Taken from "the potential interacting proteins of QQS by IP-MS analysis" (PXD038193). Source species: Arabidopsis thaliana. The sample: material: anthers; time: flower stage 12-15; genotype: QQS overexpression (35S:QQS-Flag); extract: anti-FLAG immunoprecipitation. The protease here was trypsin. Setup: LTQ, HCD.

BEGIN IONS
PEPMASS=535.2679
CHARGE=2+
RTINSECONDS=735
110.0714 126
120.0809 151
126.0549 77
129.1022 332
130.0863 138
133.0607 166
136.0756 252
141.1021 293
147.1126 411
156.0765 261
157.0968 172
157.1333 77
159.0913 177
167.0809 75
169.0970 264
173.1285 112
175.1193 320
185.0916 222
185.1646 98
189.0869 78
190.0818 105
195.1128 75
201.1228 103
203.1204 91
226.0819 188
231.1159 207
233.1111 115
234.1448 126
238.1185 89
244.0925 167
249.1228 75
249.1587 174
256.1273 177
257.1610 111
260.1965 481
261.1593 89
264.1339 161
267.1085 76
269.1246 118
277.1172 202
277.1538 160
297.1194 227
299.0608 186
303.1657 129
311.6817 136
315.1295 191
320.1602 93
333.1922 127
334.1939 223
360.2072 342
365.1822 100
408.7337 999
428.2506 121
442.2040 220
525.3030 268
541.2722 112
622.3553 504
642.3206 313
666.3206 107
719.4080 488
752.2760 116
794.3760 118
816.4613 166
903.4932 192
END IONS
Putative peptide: ENAITVGTQH [confident]
Error: +1.2 ppm; Order not shown by the fragments: E1-N2, G7-Q9
Fragment matches: 156.0765 -> y1 +H | 442.2040 -> y4 +GTQ | 541.2722 -> y5 +V | 642.3206 -> y6 +T | 244.0925 -> b2 +EN | 315.1295 -> b3 +A | 267.1085 -> y2-NH3 | 226.0819 -> b2-H2O | 297.1194 -> b3-H2O | 110.0714 -> immonium H